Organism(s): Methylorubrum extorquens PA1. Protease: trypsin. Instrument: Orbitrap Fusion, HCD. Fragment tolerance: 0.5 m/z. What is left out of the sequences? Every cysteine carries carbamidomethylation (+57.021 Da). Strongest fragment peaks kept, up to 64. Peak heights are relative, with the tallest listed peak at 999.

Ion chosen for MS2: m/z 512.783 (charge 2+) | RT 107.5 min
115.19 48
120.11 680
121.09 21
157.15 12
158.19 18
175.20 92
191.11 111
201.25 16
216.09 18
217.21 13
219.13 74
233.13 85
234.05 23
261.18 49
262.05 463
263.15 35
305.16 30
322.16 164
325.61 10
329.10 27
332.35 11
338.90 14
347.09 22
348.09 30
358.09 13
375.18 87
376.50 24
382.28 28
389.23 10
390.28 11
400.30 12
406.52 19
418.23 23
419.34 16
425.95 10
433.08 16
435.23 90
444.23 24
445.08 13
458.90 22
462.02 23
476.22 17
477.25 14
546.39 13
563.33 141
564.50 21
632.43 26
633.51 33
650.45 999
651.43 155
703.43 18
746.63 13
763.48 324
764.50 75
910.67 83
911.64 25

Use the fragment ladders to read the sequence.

The precursor ion (m/z 512.783, charge 2+) has a neutral mass of 1023.551 Da.

y series, read from the C-terminus, beginning at water plus a proton (19.018):
y1 175.20: +156.18 = R
y2 322.16: +146.96 = F
y3 435.23: +113.07 = L/I
y4 563.33: +128.10 = K/Q
y5 650.45: +87.12 = S
y6 763.48: +113.03 = L/I
y7 910.67: +147.19 = F
From the last y ion up to MH+: 113.89 = a mass that would fit N, or G + G

Starting from a proton (1.007), the b series reads from the N-terminus:
b 115.19: +114.18 = a mass that would fit N, or G + G
b 262.05: +146.86 = F
b 375.18: +113.13 = L/I

So far the sequence reads <gap 114.18>FLS(K/Q)LFR, with masses in place of the unread parts. L = Leu or Ile.

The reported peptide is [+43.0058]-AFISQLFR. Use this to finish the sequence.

114.18 Da is [+43.0058]-A, whose residues add up to 114.043.
Peptide mass: 1023.550 Da (calculated).

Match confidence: 85%
Ions assigned: y1 175.20, y2 322.16, y3 435.23, y4 563.33, y5 650.45, y6 763.48, y6 2+ 382.28, y7 910.67, b1 115.19, b2 262.05, b3 375.18, y2-NH3 305.16, y3-NH3 418.23, y5-H2O 632.43, b4-H2O 444.23, a3 347.09, imm F 120.11, y4 isotope 564.50, y5 isotope 651.43, y6 isotope 764.50, y7 isotope 911.64